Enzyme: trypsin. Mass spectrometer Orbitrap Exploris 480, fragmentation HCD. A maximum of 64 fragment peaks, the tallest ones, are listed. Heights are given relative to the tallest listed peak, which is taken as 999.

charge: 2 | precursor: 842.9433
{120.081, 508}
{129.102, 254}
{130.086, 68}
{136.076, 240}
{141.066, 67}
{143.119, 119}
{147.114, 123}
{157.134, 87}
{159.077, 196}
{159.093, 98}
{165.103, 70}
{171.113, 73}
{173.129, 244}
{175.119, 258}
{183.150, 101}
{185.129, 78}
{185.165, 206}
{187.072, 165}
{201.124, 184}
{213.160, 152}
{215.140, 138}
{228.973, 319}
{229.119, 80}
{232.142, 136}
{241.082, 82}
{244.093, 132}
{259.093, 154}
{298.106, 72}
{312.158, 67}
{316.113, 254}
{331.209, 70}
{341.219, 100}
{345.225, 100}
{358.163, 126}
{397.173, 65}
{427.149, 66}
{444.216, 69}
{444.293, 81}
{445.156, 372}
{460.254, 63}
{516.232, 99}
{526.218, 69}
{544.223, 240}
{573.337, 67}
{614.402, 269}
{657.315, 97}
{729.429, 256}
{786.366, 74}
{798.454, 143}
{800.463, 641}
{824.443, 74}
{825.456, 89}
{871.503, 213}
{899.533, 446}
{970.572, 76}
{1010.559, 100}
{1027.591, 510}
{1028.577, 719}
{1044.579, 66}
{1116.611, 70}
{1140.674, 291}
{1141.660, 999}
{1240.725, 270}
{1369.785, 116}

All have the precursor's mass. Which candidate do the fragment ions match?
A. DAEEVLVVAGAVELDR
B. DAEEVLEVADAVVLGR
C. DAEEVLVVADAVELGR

Candidate B: DAEEVLEVADAVVLGR.

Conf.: 99%
Fragment annotation:
143.119,internal-VA-CO
159.077,a2
171.113,internal-VA
175.119,y1
185.165,internal-VL-CO
187.072,b2
201.124,internal-EV-CO
213.160,internal-VL
229.119,internal-EV
232.142,y2
241.082,internal-EE-H2O
259.093,internal-EE
298.106,b3-H2O
316.113,b3
345.225,y3
358.163,internal-EEV
427.149,b4-H2O
444.293,y4
445.156,b4
516.232,a5
526.218,b5-H2O
544.223,b5
614.402,y6
657.315,b6
729.429,y7
786.366,b7
800.463,y8
899.533,y9
1010.559,y10-H2O
1028.577,y10
1141.660,y11
1240.725,y12
1369.785,y13